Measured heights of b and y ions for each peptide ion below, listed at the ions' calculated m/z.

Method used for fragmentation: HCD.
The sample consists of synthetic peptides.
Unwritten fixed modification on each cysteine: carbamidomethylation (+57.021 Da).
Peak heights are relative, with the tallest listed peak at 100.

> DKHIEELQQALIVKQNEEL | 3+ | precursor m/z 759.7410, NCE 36
132.102 : 100 [y1]
244.129 : 27 [b2]
261.145 : 13 [y2]
376.682 : 11 [b6^2]
381.188 : 29 [b3]
390.187 : 3 [y3]
433.224 : 28 [b7^2]
494.272 : 47 [b4]
497.254 : 72 [b8^2]
504.230 : 4 [y4]
561.283 : 69 [b9^2]
596.801 : 100 [b10^2]
623.315 : 37 [b5]
632.289 : 15 [y5]
653.344 : 31 [b11^2]
709.886 : 8 [b12^2]
752.357 : 41 [b6]
859.452 : 60 [y7]
865.441 : 41 [b7]
887.497 : 4 [b15^2]
944.518 : 3 [b16^2]
972.536 : 36 [y8]
993.500 : 37 [b8]
1009.039 : 7 [b17^2]
1085.620 : 21 [y9]
1121.559 : 8 [b9]
1156.657 : 8 [y10]
1192.596 : 20 [b10]
1305.680 : 11 [b11]

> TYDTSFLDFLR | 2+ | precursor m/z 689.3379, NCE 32
175.119 : 10 [y1]
265.118 : 25 [b2]
288.203 : 4 [y2]
380.145 : 20 [b3]
435.271 : 26 [y3]
481.193 : 3 [b4]
550.298 : 17 [y4]
568.225 : 2 [b5]
663.382 : 36 [y5]
715.293 : 1 [b6]
810.451 : 47 [y6]
897.483 : 41 [y7]
998.531 : 48 [y8]
1113.557 : 100 [y9]
1276.621 : 4 [y10]

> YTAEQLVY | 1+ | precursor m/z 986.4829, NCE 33
182.081 : 9 [y1]
265.118 : 59 [b2]
281.150 : 11 [y2]
336.155 : 28 [b3]
465.198 : 95 [b4]
593.257 : 100 [b5]
706.341 : 75 [b6]

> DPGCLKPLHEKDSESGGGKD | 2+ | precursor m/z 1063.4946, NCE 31
213.087 : 2 [b2]
262.140 : 3 [y2]
270.108 : 2 [b3]
319.161 : 2 [y3]
376.183 : 3 [y4]
430.139 : 9 [b4]
433.204 : 5 [y5]
520.236 : 6 [y6]
543.223 : 10 [b5]
649.279 : 2 [y7]
671.318 : 3 [b6]
728.339 : 1 [y14^2]
736.311 : 10 [y8]
792.387 : 3 [y15^2]
851.338 : 4 [y9]
875.907 : 2 [b16^2]
881.455 : 2 [b8]
928.944 : 3 [y17^2]
932.928 : 1 [b18^2]
957.455 : 13 [y18^2]
979.433 : 4 [y10]
996.976 : 16 [b19^2]
1005.981 : 100 [y19^2]
1018.514 : 2 [b9]
1108.475 : 4 [y11]
1245.534 : 4 [y12]
1275.651 : 3 [b11]
1455.671 : 11 [y14]

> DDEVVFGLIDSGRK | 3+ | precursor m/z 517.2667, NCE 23
147.113 : 1 [y1]
231.061 : 29 [b2]
338.193 : 2 [y6^2]
360.104 : 32 [b3]
423.246 : 11 [y8^2]
447.267 : 3 [y4]
459.172 : 13 [b4]
496.780 : 41 [y9^2]
546.314 : 100 [y10^2]
558.241 : 3 [b5]
562.294 : 4 [y5]
595.848 : 63 [y11^2]
660.370 : 56 [y12^2]
675.378 : 4 [y6]
717.883 : 4 [y13^2]
845.484 : 3 [y8]
992.552 : 2 [y9]

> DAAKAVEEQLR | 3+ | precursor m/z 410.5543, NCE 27
175.119 : 46 [y1]
187.071 : 51 [b2]
258.108 : 7 [b3]
288.203 : 46 [y2]
386.203 : 8 [b4]
387.211 : 4 [y6^2]
416.262 : 73 [y3]
457.241 : 27 [b5]
486.777 : 37 [y8^2]
522.296 : 72 [y9^2]
545.304 : 100 [y4]
556.309 : 34 [b6]
557.814 : 11 [y10^2]
674.347 : 69 [y5]
685.352 : 17 [b7]
773.415 : 34 [y6]
814.394 : 3 [b8]
844.452 : 86 [y7]

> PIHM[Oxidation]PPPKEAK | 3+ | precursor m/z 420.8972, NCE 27
147.113 : 21 [y1]
211.144 : 18 [b2]
218.150 : 43 [y2]
248.123 : 6 [b4^2]
347.193 : 5 [y3]
348.203 : 17 [b3]
383.727 : 9 [y7^2]
457.244 : 17 [y8^2]
457.749 : 17 [b8^2]
495.238 : 23 [b4]
522.271 : 22 [b9^2]
525.774 : 100 [y9^2]
557.789 : 10 [b10^2]
572.340 : 24 [y5]
582.316 : 33 [y10^2]
669.393 : 27 [y6]
766.446 : 75 [y7]

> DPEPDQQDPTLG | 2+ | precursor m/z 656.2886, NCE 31
189.123 : 87 [y2]
213.087 : 33 [b2]
290.171 : 6 [y3]
342.130 : 43 [b3]
387.224 : 33 [y4]
439.182 : 4 [b4]
502.251 : 4 [y5]
554.209 : 13 [b5]
630.309 : 7 [y6]
682.268 : 28 [b6]
810.326 : 47 [b7]
925.353 : 100 [b8]
1123.454 : 39 [b10]

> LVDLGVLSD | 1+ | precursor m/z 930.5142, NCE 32
213.160 : 17 [b2]
221.077 : 9 [y2]
328.187 : 61 [b3]
334.161 : 11 [y3]
433.229 : 2 [y4]
441.271 : 9 [b4]
490.251 : 2 [y5]
498.292 : 100 [b5]
597.361 : 39 [b6]
603.335 : 3 [y6]
710.445 : 5 [b7]
797.477 : 2 [b8]

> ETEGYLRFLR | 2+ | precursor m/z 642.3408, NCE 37
175.119 : 100 [y1]
231.098 : 24 [b2]
288.203 : 13 [y2]
352.732 : 4 [y5^2]
360.140 : 2 [b3]
417.162 : 3 [b4]
434.264 : 5 [y6^2]
435.271 : 33 [y3]
462.774 : 81 [y7^2]
527.296 : 11 [y8^2]
577.819 : 55 [y9^2]
580.225 : 3 [b5]
591.373 : 3 [y4]
704.457 : 4 [y5]
849.410 : 15 [b7]
924.541 : 5 [y7]
996.479 : 9 [b8]
1053.584 : 4 [y8]
1109.563 : 13 [b9]

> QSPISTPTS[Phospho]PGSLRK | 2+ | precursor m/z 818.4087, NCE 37
147.113 : 3 [y1]
216.098 : 14 [b2]
303.214 : 6 [y2]
313.151 : 10 [b3]
416.298 : 3 [y3]
426.235 : 5 [b4]
503.330 : 6 [y4]
511.755 : 10 [y9^2]
560.352 : 3 [y5]
562.279 : 3 [y10^2]
605.795 : 3 [y11^2]
657.404 : 100 [y6]
710.863 : 5 [y13^2]
711.367 : 3 [b7]
824.403 : 4 [y7]
1022.503 : 31 [y9]
1123.551 : 8 [y10]
1210.583 : 16 [y11]
1420.720 : 5 [y13]

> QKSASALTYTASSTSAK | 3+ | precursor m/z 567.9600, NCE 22
147.113 : 1 [y1]
218.150 : 1 [y2]
305.182 : 4 [y3]
343.695 : 12 [b7^2]
344.193 : 5 [b3]
376.693 : 16 [y8^2]
394.219 : 34 [b8^2]
406.230 : 7 [y4]
458.225 : 36 [y9^2]
475.751 : 16 [b9^2]
493.262 : 16 [y5]
508.748 : 24 [y10^2]
526.275 : 32 [b10^2]
565.290 : 1 [y11^2]
573.299 : 8 [b6]
580.294 : 69 [y6]
605.309 : 9 [b12^2]
651.331 : 96 [y7]
686.383 : 22 [b7]
752.378 : 100 [y8]
787.431 : 28 [b8]
915.442 : 45 [y9]
950.494 : 7 [b9]
1016.490 : 22 [y10]

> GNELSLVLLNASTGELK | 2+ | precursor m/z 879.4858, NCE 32
147.113 : 5 [y1]
172.072 : 25 [b2]
260.197 : 11 [y2]
301.114 : 46 [b3]
389.239 : 4 [y3]
414.198 : 12 [b4]
446.261 : 15 [y4]
501.230 : 9 [b5]
547.309 : 18 [y5]
614.314 : 10 [b6]
634.341 : 24 [y6]
705.378 : 24 [y7]
713.383 : 7 [b7]
819.421 : 62 [y8]
826.467 : 5 [b8]
932.505 : 68 [y9]
939.551 : 2 [b9]
1045.589 : 100 [y10]
1124.631 : 2 [b11]
1144.657 : 65 [y11]
1257.741 : 24 [y12]
1344.773 : 42 [y13]
1457.857 : 7 [y14]